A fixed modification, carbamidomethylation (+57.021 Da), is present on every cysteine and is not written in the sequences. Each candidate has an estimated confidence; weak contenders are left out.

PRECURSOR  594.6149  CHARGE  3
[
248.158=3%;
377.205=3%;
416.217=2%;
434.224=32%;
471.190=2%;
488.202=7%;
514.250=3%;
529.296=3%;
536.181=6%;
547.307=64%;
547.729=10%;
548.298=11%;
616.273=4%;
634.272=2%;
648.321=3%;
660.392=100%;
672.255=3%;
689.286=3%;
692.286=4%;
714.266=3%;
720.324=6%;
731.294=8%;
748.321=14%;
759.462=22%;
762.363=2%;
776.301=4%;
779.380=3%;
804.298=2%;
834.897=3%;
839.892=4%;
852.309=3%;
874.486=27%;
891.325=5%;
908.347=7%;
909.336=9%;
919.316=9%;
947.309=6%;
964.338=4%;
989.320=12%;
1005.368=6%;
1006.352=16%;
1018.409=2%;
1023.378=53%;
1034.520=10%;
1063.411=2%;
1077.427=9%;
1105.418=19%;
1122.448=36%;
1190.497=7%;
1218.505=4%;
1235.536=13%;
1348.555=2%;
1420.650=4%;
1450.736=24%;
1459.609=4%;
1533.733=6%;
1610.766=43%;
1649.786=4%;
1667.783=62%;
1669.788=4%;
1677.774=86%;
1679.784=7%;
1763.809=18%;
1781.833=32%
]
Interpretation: NGCRPYCDVLIGETK
Probability: 99%
Mods: only the fixed ones
Intensity explained: 71%
Cleavages seen: 12 of 14
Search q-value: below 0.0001
Protein's organism: Mus musculus
Neutral mass: 1780.823 Da
Assignments:
248.158 y2
377.205 y3
434.224 y4
547.307 y5
660.392 y6
759.462 y7
874.486 y8
1034.520 y9
1450.736 y12
1610.766 y13
1667.783 y14
488.202 b4
748.321 b6
908.347 b7
1023.378 b8
1122.448 b9
1235.536 b10
416.217 y4-H2O
529.296 y5-H2O
1649.786 y14-H2O
731.294 b6-NH3
891.325 b7-NH3
1005.368 b8-H2O
1006.352 b8-NH3
1105.418 b9-NH3
1218.505 b10-NH3
720.324 a6
1781.833 precursor
536.181 int PYCD

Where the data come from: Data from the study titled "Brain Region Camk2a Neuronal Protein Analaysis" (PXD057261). Derived from Mus musculus. The sample: extract: BONCAT-labelled protein enrichment (DBCO beads). Digestion enzyme: trypsin. The mass spectrometer was timsTOF Pro.